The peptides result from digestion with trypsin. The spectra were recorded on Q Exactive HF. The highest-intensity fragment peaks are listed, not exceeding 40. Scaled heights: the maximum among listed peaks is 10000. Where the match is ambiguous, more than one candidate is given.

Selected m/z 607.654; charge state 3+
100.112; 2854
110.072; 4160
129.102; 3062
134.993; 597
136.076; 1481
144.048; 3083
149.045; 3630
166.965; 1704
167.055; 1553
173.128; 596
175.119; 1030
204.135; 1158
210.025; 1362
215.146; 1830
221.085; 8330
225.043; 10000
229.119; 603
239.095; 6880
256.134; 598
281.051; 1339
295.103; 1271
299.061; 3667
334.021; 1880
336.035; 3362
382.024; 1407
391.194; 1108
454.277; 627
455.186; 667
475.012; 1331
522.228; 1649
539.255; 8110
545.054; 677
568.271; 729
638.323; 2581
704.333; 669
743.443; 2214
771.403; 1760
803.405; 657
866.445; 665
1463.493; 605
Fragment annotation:
- b5, 539.255
- imm(H), 110.072
- y1-H2O, 129.102
- b6, 638.323
- y7, 771.403
- b5-NH3, 522.228
- y2, 204.135
- internal DTTH, 455.186
- b8, 866.445
- y4, 454.277
Rank 1: KDGTHVVEALDTTHIGK (0.90)
Formula: C78H129N23O27 | Calculated monoisotopic mass: 1819.9428 Da | Intensity explained: 27% | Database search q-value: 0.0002 | Observed mass: 1819.940 Da | Stretches of unproven order: K1-H5, V7-E8, A9-L10, D11-T13, H14-I15, G16-K17